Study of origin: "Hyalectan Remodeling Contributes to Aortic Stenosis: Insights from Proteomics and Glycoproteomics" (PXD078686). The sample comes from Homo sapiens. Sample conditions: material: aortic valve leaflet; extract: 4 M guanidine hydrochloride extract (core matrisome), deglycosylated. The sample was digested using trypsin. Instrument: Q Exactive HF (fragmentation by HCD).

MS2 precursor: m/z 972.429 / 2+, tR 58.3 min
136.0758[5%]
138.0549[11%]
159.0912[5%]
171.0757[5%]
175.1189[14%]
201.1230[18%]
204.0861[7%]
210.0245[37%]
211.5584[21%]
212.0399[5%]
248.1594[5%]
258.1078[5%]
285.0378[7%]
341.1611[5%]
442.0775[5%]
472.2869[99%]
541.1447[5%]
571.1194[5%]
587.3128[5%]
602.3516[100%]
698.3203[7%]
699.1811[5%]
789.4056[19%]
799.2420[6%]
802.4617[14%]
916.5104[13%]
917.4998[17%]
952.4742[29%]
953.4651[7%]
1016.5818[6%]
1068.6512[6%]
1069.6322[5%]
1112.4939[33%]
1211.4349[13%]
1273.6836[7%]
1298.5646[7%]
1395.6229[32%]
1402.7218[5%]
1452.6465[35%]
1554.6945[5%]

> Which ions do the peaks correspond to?
ion	m/z
imm(Y)	136.0758
imm(W)	159.0912
y1	175.1189
int TV	201.1230
int GPW	341.1611
y4	472.2869
y5	587.3128
y11++	698.3203
y7	789.4056
y8	952.4742
y9	1112.4939
y10	1298.5646
y11	1395.6229
y12	1452.6465

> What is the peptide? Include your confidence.
1) DSSTTGPWC[+57.0215]YTTDPTVR [0.99]

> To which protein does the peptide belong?
Prothrombin (F2, P00734), residues 161 to 177.

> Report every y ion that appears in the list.
y1, y4, y5, y7, y8, y9, y10, y11 and y12.

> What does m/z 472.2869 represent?
The ion y4 accounts for m/z 472.2869: the last 4 residues (PTVR), charge 1+.